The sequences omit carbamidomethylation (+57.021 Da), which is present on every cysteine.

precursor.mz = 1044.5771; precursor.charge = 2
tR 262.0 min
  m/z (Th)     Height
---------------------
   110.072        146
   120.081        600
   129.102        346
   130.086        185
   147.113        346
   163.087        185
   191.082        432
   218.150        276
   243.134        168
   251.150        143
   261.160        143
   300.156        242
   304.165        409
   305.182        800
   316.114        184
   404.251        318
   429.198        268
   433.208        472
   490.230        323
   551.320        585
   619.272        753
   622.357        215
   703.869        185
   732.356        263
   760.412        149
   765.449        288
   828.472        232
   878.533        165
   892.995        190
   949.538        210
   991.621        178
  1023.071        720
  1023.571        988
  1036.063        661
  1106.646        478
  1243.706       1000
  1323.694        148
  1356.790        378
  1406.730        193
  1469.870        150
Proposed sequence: (+43.01)-FLEGELIHDLLTIFVSAK
Confidence: 99%
Next best: nothing close
Error: +4.5 ppm; Explained intensity: 88%; Backbone bonds with an ion: 16 of 17; Protein's organism: Homo sapiens; Order not shown by the fragments: T12-I13
Fragment annotation:
m/z 110.072: imm H
m/z 120.081: imm F
m/z 129.102: y1-H2O
m/z 130.086: y1-NH3
m/z 147.113: y1
m/z 163.087: a1
m/z 191.082: b1
m/z 218.150: y2
m/z 243.134: int(LE)
m/z 251.150: int(IH)
m/z 261.160: int(IF)
m/z 300.156: int(LEG)
m/z 304.165: b2
m/z 305.182: y3
m/z 316.114: int(EGE)
m/z 404.251: y4
m/z 429.198: int(LEGE)
m/z 433.208: b3
m/z 490.230: b4
m/z 551.320: y5
m/z 619.272: b5
m/z 622.357: y11++
m/z 703.869: b12-H2O++
m/z 732.356: b6
m/z 760.412: b13-H2O++
m/z 765.449: y7
m/z 828.472: y15++
m/z 878.533: y8
m/z 892.995: y16++
m/z 949.538: y17++
m/z 991.621: y9
m/z 1036.063: prec-NH3++
m/z 1106.646: y10
m/z 1243.706: y11
m/z 1323.694: b11
m/z 1356.790: y12
m/z 1406.730: b12-H2O
m/z 1469.870: y13

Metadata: Taxon: Homo sapiens. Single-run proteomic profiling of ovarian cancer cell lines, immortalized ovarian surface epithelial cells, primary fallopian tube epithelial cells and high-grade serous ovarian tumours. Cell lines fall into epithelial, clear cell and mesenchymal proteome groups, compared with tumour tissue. The sample: material: cell line; strain: SNU119. Digestion was done with trypsin. Peptide fragmentation: HCD.